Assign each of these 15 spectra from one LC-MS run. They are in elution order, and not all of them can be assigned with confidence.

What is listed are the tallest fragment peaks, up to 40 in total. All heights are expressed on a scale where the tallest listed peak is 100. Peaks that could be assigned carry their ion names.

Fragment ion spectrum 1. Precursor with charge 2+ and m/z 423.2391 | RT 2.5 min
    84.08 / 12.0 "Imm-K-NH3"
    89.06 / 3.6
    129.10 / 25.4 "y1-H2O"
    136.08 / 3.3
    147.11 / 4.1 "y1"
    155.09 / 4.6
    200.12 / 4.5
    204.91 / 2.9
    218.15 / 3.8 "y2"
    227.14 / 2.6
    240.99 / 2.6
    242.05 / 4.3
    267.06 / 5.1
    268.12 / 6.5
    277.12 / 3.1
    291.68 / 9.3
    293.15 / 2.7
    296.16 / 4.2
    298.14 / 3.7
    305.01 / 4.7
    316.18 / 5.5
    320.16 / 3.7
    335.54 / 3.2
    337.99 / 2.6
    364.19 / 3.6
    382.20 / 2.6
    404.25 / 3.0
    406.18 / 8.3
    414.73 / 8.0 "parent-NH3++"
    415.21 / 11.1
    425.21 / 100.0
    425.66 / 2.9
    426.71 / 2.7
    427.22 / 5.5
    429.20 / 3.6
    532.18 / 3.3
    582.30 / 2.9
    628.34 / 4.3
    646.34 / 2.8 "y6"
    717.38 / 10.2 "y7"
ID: KAVAEEAK [very likely]
Mods: none
Intensity explained: 22%
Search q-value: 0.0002
Protein's organism: Methylotuvimicrobium alcaliphilum

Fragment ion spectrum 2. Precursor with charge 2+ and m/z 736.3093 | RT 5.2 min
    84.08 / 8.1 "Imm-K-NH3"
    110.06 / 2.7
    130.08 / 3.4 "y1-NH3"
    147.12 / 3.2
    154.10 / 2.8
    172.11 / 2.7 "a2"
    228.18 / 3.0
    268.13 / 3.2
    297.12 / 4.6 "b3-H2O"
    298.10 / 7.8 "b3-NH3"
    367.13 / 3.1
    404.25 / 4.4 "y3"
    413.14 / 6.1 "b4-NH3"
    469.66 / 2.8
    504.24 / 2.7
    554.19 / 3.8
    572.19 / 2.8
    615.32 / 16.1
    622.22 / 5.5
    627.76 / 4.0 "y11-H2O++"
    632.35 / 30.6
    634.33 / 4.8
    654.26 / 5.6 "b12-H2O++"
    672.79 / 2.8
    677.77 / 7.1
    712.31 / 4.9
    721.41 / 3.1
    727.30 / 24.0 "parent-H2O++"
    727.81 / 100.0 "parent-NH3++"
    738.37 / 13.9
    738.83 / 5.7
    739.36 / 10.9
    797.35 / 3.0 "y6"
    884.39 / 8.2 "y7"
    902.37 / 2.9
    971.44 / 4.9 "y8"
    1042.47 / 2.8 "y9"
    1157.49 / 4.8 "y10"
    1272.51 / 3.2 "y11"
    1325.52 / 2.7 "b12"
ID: QADDASSDYDKEK [near certain]
Mods: none
Intensity explained: 59%
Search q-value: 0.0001
Protein's organism: Methylotuvimicrobium alcaliphilum

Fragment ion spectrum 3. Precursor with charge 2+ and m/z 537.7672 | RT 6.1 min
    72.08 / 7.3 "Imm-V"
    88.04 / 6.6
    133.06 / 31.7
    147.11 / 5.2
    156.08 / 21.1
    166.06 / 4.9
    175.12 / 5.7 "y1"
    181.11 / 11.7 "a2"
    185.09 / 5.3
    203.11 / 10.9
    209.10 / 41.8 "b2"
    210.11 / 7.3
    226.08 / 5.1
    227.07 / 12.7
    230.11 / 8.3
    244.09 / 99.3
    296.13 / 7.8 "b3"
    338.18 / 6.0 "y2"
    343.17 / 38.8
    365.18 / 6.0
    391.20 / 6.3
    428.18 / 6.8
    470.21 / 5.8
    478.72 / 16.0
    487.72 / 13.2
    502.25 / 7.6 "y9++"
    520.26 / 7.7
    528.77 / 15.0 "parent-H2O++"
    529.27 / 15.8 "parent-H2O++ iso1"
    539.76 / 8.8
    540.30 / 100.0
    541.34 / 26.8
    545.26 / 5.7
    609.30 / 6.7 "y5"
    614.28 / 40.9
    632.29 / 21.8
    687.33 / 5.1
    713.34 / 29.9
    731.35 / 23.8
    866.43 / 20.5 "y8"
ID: AHSAVAAEYR [near certain]
Mods: none
Intensity explained: 20%
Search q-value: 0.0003
Protein's organism: Methylotuvimicrobium alcaliphilum

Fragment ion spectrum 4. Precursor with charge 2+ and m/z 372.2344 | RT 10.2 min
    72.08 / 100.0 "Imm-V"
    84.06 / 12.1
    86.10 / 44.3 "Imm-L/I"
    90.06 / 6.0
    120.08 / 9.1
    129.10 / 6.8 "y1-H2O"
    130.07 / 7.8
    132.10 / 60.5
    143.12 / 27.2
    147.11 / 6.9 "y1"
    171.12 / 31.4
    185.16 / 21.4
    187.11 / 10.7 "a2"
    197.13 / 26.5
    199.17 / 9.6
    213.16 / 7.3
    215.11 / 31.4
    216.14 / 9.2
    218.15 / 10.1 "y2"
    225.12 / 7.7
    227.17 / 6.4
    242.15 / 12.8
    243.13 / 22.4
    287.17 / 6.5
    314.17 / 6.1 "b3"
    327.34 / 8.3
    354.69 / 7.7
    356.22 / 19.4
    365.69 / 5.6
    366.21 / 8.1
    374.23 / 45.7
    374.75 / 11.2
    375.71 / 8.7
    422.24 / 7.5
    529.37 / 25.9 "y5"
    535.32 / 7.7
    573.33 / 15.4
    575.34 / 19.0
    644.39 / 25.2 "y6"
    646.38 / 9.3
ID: VDVIVAK [near certain]
Mods: none
Intensity explained: 33%
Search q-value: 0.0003
Protein's organism: Methylotuvimicrobium alcaliphilum

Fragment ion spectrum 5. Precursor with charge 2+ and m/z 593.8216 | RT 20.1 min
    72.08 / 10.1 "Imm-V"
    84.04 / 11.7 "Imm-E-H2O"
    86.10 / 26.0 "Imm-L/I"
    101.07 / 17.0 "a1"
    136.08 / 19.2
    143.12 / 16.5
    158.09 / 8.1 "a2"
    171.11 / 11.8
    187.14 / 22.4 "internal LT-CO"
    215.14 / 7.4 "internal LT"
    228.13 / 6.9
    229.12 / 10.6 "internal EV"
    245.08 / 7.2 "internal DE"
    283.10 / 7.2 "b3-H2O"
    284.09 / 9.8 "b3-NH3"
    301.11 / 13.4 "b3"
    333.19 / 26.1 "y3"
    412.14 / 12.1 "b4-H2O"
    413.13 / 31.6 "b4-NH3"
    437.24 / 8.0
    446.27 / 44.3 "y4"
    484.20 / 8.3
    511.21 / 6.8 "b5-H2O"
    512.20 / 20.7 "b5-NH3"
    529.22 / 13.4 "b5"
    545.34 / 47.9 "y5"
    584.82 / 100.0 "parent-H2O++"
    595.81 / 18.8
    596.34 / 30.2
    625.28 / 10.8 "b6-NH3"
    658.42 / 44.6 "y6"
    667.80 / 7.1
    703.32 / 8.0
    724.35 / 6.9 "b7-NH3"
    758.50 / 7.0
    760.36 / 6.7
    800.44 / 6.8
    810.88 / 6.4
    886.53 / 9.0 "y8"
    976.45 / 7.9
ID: QGDEVIVLTGR [near certain]
Mods: none
Intensity explained: 76%
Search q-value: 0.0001
Protein's organism: Methylotuvimicrobium alcaliphilum

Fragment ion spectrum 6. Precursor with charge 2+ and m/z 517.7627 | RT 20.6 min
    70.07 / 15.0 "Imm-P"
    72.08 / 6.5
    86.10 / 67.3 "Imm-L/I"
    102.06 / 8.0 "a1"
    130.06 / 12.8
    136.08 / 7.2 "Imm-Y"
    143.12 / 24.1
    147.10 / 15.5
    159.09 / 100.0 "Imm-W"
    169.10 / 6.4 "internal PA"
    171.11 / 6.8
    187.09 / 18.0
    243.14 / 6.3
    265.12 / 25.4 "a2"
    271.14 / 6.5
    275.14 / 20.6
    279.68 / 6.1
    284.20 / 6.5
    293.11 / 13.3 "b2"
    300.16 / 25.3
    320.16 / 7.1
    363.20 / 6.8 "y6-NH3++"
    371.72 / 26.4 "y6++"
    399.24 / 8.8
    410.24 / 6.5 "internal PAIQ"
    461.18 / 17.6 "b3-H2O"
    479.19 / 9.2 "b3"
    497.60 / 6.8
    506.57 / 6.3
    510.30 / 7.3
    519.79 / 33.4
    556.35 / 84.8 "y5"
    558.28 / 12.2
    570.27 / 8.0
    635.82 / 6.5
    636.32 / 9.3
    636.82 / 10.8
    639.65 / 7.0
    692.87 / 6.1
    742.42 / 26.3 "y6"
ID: EYWPAIQK [toss-up]

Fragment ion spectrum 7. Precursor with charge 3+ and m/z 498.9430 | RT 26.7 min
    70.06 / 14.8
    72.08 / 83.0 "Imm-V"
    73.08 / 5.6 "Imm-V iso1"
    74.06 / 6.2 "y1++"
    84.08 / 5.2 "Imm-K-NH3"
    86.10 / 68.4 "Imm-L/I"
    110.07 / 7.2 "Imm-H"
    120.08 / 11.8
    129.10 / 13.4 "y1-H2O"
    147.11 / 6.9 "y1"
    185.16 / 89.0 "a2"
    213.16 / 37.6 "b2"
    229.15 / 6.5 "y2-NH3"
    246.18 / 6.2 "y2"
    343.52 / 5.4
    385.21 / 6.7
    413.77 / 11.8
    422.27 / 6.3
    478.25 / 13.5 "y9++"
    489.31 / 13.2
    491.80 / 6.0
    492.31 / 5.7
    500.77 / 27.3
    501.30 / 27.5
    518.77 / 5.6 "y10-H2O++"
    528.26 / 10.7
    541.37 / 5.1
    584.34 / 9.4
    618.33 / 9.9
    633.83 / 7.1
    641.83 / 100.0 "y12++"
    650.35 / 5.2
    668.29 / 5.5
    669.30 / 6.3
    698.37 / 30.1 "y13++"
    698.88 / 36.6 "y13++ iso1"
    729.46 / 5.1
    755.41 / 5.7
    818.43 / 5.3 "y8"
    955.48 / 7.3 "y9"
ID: VLDIVHSGEIGEVK [very likely]
Mods: none
Intensity explained: 72%
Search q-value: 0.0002
Protein's organism: Methylotuvimicrobium alcaliphilum

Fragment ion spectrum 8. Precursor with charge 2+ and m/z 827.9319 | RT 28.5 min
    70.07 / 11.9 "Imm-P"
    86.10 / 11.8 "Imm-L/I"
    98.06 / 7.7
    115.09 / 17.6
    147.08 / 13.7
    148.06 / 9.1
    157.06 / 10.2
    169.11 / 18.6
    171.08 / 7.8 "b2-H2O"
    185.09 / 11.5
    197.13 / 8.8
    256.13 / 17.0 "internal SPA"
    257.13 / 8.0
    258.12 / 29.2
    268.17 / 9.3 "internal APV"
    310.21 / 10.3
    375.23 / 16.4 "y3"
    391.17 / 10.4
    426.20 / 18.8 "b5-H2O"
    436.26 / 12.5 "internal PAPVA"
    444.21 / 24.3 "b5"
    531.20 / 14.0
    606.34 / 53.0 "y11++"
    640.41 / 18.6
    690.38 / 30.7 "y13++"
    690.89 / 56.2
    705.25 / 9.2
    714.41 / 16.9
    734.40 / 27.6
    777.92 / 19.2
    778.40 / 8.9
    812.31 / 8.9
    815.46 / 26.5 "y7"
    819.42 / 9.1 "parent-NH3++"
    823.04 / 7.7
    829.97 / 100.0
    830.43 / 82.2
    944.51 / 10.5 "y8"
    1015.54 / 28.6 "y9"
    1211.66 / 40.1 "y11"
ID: TSSPAPVAETPEISIR [very likely]
Mods: none
Intensity explained: 39%
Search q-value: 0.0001
Protein's organism: Methylotuvimicrobium alcaliphilum

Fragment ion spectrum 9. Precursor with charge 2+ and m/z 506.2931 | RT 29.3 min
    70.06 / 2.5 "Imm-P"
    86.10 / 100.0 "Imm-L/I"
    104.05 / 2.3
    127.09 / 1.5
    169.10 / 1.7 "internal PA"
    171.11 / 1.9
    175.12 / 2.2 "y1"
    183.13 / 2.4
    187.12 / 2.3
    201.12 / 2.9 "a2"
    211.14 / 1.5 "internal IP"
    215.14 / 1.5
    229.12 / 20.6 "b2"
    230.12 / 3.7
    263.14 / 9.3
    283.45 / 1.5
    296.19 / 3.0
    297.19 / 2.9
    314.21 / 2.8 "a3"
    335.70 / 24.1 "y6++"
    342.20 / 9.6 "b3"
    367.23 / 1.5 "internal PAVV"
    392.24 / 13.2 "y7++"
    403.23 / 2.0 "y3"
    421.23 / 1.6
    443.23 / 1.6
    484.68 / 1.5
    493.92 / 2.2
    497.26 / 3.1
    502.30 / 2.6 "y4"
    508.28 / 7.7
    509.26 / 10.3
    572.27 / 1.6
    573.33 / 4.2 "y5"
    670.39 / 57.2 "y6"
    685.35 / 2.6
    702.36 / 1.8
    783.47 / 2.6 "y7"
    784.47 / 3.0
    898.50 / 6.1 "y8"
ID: IDIPAVVER [near certain]
Mods: none
Intensity explained: 79%
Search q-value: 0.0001
Protein's organism: Methylotuvimicrobium alcaliphilum

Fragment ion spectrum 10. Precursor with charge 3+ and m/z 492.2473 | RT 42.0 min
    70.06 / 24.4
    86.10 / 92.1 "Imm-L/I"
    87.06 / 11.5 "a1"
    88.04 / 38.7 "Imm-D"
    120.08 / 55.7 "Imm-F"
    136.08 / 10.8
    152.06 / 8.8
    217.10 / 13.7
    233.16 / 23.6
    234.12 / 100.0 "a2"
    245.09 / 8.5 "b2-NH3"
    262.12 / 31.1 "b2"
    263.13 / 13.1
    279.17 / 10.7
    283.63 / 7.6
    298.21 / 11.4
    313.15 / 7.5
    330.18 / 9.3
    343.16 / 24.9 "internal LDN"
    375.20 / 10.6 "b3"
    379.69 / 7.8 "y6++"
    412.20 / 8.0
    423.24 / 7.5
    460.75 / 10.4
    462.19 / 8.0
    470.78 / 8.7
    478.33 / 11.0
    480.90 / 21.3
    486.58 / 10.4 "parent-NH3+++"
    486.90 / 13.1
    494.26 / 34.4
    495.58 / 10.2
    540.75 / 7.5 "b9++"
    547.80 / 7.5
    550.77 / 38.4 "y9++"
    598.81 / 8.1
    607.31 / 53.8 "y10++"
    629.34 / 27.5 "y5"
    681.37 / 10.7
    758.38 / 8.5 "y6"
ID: NFLDNIEPHFTK [very likely]
Mods: none
Intensity explained: 64%
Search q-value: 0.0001
Protein's organism: Methylotuvimicrobium alcaliphilum

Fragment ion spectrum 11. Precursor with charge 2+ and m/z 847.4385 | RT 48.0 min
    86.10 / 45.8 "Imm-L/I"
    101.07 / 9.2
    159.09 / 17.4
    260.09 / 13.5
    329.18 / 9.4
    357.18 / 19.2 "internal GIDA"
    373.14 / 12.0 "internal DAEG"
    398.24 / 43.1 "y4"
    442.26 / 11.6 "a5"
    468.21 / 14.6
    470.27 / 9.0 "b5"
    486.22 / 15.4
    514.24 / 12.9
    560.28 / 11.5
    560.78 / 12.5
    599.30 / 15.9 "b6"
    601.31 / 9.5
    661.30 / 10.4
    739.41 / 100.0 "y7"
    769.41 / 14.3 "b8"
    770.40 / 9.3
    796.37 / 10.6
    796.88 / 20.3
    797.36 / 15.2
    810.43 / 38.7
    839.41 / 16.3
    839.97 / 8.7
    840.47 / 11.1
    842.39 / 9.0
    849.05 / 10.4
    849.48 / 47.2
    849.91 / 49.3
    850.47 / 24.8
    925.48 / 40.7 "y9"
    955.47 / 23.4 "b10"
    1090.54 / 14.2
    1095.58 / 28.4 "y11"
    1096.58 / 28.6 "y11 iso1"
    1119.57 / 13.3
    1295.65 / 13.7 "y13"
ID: LGIDAEGLDAPPFPGPK [very likely]
Mods: none
Intensity explained: 48%
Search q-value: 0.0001
Protein's organism: Methylotuvimicrobium alcaliphilum

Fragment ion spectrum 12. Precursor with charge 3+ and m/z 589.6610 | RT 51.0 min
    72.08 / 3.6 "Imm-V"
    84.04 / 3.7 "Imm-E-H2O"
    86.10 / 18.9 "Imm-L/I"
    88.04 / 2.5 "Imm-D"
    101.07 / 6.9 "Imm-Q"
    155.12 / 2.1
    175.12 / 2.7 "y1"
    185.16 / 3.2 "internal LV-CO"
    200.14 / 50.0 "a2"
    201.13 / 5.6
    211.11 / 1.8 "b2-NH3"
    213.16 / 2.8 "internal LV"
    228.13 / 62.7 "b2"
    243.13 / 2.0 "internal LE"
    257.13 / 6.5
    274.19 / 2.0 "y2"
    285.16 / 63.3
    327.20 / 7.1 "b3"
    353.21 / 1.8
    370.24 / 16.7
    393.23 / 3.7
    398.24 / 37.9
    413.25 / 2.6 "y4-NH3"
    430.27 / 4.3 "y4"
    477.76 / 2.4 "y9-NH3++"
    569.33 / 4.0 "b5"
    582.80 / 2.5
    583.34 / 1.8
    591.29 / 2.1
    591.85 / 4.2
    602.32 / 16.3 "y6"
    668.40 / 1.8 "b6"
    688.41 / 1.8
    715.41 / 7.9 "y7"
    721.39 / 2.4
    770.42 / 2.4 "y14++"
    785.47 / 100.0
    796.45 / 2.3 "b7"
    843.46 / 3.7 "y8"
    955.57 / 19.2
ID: NLVLEVQQQLGDGVVR [near certain]
Mods: none
Intensity explained: 44%
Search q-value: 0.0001
Protein's organism: Methylotuvimicrobium alcaliphilum

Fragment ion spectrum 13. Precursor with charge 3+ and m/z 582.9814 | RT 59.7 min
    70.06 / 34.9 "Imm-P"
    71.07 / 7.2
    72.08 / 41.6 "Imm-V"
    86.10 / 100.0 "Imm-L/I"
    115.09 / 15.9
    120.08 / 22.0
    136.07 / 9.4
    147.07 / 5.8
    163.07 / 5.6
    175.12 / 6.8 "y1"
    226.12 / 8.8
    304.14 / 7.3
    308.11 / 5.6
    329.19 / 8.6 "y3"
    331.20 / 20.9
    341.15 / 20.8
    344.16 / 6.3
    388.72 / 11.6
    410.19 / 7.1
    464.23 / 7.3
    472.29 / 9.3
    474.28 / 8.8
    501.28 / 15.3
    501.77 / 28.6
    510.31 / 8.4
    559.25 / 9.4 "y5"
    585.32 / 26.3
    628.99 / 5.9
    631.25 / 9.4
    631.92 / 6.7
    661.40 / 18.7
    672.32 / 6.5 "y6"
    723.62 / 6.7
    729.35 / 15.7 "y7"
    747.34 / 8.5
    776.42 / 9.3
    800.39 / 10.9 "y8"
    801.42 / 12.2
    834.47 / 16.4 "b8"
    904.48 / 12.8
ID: IPPEVLNALAGIDDPGR [very likely]
Mods: none
Intensity explained: 42%
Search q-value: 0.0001
Protein's organism: Methylotuvimicrobium alcaliphilum

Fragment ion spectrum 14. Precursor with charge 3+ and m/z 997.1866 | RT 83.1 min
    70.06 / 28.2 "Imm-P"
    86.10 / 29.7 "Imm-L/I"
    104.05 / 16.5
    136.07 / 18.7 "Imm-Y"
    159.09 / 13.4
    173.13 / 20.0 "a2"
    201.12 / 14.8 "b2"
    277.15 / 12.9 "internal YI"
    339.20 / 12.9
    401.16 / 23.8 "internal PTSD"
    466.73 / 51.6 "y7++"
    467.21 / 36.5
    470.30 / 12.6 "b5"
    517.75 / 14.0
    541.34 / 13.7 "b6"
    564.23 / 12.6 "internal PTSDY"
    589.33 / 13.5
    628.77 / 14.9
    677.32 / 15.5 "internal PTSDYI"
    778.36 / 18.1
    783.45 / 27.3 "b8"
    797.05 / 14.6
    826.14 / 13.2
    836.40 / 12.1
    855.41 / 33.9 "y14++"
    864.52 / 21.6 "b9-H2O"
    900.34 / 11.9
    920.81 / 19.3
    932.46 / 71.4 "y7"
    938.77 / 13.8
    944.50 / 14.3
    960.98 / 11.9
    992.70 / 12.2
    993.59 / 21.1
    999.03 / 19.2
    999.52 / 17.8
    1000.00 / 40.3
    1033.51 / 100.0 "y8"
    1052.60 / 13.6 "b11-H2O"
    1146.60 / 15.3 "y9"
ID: TVIGVAELVTSPIPTSDYITPPYVWDR [very likely]
Mods: none
Intensity explained: 60%
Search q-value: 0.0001
Protein's organism: Methylotuvimicrobium alcaliphilum

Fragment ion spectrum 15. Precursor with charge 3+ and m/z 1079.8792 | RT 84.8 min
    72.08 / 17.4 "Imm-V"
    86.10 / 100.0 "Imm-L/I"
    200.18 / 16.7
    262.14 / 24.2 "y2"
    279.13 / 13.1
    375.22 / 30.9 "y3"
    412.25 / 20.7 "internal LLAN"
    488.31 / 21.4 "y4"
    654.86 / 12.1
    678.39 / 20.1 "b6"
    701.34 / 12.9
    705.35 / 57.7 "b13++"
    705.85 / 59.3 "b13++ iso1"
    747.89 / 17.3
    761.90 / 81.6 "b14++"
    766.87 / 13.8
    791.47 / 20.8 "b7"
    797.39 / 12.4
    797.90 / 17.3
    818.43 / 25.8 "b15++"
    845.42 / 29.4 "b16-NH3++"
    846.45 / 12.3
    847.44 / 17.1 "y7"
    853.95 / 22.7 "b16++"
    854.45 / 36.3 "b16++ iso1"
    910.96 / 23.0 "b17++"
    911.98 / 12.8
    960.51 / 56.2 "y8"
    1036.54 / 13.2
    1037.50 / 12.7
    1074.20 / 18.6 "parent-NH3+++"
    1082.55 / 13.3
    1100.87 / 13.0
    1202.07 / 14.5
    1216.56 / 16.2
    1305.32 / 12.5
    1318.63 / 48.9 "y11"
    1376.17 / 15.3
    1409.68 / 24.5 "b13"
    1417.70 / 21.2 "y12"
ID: ILSHNLIDESTGELLANVNDELTEELLDK [very likely]
Mods: none
Intensity explained: 76%
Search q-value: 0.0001
Protein's organism: Methylotuvimicrobium alcaliphilum

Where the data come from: Organism(s): Methylotuvimicrobium alcaliphilum 20Z. Sample details: material: cells; medium: Pi medium with methane. The protease used was trypsin. Spectra from 6550 iFunnel Q-TOF LC/MS.